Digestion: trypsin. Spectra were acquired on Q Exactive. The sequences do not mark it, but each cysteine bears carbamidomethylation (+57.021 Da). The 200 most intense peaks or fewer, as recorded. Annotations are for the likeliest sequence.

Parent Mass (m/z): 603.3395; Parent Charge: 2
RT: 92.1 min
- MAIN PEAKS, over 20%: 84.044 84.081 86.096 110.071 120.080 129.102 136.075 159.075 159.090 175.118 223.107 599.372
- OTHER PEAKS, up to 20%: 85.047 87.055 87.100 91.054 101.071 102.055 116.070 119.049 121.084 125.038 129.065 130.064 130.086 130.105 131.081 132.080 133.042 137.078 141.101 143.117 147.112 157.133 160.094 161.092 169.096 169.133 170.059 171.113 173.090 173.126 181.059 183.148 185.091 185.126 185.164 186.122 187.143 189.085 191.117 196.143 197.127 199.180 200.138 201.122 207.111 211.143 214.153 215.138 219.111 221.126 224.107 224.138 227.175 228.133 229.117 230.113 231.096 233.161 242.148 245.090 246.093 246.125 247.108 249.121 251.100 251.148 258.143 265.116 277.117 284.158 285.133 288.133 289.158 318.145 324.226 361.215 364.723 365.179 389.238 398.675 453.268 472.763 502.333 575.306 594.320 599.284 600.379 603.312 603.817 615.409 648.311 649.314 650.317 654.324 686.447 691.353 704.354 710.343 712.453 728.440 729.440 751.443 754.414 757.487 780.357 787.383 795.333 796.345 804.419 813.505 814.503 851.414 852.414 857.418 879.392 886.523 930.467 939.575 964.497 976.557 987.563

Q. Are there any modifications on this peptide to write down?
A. The answer is no.

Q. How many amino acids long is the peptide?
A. The peptide has 11 residues.

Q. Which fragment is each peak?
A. 147.112 y1+; 389.238 y3+; 599.372 y5+; 712.453 y6+; 813.505 y7+; 976.557 y8+; 159.075 b2+; 230.113 b3+; 704.354 b7+; 129.102 y1-H2O+; 130.086 y1-NH3+; 258.143 y2-H2O+; 131.081 a2+; 324.226 int. IPI; 453.268 int. PILE; 84.044 E-H2O immonium; 84.081 K-NH3 immonium; 86.096 L/I immonium; 102.055 E immonium; 136.075 Y immonium; 85.047 E-H2O immonium 13C; 87.100 L/I immonium 13C; 130.105 y1-H2O+ 13C; 137.078 Y immonium 13C; 600.379 y5+ 13C; 814.503 y7+ 13C

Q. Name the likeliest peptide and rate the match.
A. TGAYTIPILEK [0.99]